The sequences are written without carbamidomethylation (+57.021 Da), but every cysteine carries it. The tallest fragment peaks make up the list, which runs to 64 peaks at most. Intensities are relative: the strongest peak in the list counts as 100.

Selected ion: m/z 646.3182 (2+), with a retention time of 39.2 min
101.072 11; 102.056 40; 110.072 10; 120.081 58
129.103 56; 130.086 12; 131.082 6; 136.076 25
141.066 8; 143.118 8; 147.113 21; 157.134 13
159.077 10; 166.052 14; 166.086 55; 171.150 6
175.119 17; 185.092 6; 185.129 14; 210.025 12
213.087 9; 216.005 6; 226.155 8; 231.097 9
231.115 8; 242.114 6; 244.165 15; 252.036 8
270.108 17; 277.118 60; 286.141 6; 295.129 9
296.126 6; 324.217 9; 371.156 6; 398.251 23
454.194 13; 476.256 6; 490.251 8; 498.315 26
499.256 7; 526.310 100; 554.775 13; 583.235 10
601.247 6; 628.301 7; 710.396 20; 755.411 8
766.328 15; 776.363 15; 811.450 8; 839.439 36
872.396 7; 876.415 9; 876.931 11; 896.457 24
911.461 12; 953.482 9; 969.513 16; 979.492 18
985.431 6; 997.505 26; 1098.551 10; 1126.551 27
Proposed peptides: {"RLQQPSEGTEF": 0.99}
Modified residues: none
Formula: C55H86N16O20
Calculated mass: 1290.6204 Da
Share of listed intensity explained: 62%
Bonds covered: 7 of 10
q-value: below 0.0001
Stretches of unproven order: R1-Q3, P5-S6
Annotation:
Imm-Q	101.072
Imm-E	102.056
Imm-F	120.081
internal GT-28	131.082
internal GT-18	141.066
internal GT	159.077
y1	166.086
internal PS	185.092
internal TE-18	213.087
internal TE	231.097
y2-18	277.118
y2	295.129
internal PSEG	371.156
b3	398.251
b9-18^2	490.251
a4	498.315
b9^2	499.256
b4	526.310
b10-18^2	554.775
internal PSEGTE	601.247
b6	710.396
y7	766.328
b7	839.439
b8	896.457
a9	969.513
b9-18	979.492
b9	997.505
a10	1098.551
b10	1126.551

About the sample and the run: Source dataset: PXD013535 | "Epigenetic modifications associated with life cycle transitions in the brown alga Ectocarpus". The origin of the sample is Ectocarpus siliculosus. Experimental condition: strain: Ec32; material: histones from isolated nuclei; extract: acid-extracted histones, SDS-PAGE gel band, protease digest. For digestion, trypsin was used. The peptide ions were fragmented by HCD; the mass spectrometer was Q Exactive HF-X.